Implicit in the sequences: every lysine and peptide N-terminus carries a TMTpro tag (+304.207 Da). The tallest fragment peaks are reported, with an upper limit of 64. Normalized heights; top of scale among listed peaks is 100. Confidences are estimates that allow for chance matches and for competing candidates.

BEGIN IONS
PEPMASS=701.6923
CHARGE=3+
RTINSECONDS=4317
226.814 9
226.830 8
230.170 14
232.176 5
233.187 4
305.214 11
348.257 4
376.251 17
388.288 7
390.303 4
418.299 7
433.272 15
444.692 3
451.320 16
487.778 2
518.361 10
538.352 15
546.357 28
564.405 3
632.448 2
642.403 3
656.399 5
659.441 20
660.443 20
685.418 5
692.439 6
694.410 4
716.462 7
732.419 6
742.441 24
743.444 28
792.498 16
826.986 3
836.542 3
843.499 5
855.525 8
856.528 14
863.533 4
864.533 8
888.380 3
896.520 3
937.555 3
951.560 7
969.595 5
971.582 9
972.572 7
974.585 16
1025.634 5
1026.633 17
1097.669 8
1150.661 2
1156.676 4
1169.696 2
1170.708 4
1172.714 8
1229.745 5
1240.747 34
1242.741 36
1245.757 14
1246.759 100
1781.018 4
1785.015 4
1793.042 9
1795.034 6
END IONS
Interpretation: GVAEAIEAVAHGDESTSR - tentative
Precursor neutral mass: 2102.055 Da
Marked peaks:
305.21 whole tag
444.69 y8 2+
732.42 b5
888.38 y8
Further peaks fit a co-eluting peptide: AGLIGFSK (2+, m/z 700.94): b2 433.27, y1 451.32, y2 538.35, b3 546.36, b4 659.44, y3 685.42, b5 716.46, y4 742.44, y5 855.53, b6 863.53, y7 1025.63

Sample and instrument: The peptides come from proteins digested with trypsin. Spectrometer: Orbitrap Fusion Lumos.